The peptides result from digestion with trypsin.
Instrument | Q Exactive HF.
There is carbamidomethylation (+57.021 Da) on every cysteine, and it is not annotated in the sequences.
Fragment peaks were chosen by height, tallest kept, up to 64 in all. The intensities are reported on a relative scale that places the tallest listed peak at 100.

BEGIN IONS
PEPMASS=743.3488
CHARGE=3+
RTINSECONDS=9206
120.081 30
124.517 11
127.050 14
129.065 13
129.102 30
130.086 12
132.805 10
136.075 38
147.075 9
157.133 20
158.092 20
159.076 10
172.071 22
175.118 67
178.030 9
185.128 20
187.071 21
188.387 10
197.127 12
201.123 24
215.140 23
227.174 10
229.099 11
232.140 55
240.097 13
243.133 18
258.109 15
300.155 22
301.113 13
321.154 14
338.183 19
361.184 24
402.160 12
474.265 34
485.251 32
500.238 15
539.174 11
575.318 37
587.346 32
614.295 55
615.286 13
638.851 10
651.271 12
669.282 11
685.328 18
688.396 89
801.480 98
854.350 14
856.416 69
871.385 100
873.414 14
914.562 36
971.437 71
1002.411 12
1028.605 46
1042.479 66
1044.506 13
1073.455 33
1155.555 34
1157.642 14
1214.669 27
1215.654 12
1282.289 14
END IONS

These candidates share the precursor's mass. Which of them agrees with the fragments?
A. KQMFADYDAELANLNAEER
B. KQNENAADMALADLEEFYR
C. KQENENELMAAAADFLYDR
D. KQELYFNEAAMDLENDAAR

Answer: B

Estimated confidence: confident, 99%
Fragment annotation: 120.081 (b2-H2O(2+)); 136.075 (imm(Y)); 157.133 (internal AL-CO); 158.092 (y1-NH3); 159.076 (internal AD-CO); 175.118 (y1); 185.128 (internal AL); 187.071 (internal AD); 243.133 (y3(2+)); 258.109 (internal AAD); 300.155 (internal LAD); 321.154 (y2-NH3); 338.183 (y2); 485.251 (y3); 500.238 (b4); 614.295 (b5); 685.328 (b6); 854.350 (b8-NH3); 856.416 (y6); 871.385 (b8); 971.437 (y7); 1002.411 (b9); 1042.479 (y8); 1073.455 (b10); 1155.555 (y9)
Probably mixed in: GNTGENLLTLLEGR [z=2] - 172.071 (b2); 232.140 (y2); 361.184 (y3); 474.265 (y4); 587.346 (y5); 688.396 (y6); 801.480 (y7); 914.562 (y8); 1028.605 (y9); 1157.642 (y10); 1214.669 (y11)